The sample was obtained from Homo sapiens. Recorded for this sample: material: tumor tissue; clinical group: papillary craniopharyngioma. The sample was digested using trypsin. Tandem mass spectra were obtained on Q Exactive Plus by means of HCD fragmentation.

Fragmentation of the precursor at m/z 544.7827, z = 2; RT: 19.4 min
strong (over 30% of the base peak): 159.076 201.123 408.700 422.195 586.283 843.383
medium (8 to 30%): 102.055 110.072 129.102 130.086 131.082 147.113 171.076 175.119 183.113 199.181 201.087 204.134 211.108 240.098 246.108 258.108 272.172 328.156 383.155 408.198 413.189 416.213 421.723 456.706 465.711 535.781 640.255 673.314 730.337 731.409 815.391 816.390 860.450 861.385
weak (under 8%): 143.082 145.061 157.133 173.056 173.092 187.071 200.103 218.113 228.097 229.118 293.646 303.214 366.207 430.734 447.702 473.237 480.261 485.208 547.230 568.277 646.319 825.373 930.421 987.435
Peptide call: EVEGELERK
P(correct): 0.99
Molecular formula: C45H77N13O18; Calculated mass: 1087.5510 Da; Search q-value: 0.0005; Neutral mass: 1087.551 Da
Fragment matches:
a1	102.06
y1-18	129.10
y1-17	130.09
y1	147.11
a2	201.12
b2-18	211.11
b2	229.12
y2	303.21
y6^2	366.21
y7-18^2	421.72
y8^2	480.26
prec-18^2	535.78
y6	731.41
y7	860.45